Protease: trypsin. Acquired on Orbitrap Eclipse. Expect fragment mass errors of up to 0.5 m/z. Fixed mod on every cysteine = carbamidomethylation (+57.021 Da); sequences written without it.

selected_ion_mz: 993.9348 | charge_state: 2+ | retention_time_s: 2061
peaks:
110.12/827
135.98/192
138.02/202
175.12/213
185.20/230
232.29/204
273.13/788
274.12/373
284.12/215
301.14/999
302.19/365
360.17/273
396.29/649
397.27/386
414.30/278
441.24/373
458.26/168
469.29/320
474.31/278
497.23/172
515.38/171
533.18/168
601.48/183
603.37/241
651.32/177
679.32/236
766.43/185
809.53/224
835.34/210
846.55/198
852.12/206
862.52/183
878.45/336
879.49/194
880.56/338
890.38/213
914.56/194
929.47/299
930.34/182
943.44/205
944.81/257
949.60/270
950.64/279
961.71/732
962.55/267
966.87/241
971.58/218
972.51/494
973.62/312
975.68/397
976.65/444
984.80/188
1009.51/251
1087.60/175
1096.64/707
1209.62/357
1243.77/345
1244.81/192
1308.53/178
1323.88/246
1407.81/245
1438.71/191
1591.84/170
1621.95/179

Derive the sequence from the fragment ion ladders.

Precursor m/z 993.9348 at 2+ works out to 1985.855 Da neutral mass.

y series, read from the C-terminus, beginning at water plus a proton (19.018):
y1 175.12: +156.10 = R
y2 232.29: +57.17 = G
y3 360.17: +127.88 = K/Q
y4 474.31: +114.14 = N
y5 603.37: +129.06 = E
y6 766.43: +163.06 = Y
y7 880.56: +114.13 = N
y8 1009.51: +128.95 = E
y9 1096.64: +87.13 = S
y10 1209.62: +112.98 = L/I
y11 1323.88: +114.26 = N
Spacing between the final y ion and MH+: 662.98 = residues not identified by this step

Putting the steps together: [gap 662.98]NLSENYEN(K/Q)GR. This is not a full sequence. L is written for L/I.

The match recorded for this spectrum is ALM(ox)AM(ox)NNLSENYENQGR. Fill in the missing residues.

662.98: ALM(ox)AM(ox)N, 663.272 by calculation
Calculated mass 1985.857 Da; observed 1985.855 Da.

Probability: 0.99
Interpreted peaks: Y immonium (135.98), y1 (175.12), b2 (185.20), y2 (232.29), y3 (360.17), y4 (474.31), y5 (603.37), y6 (766.43), y7-H2O (862.52), y7 (880.56), y16-H2O(2+) (949.60), prec-H2O(2+) (984.80), y8 (1009.51), y9 (1096.64), y10 (1209.62), y11 (1323.88)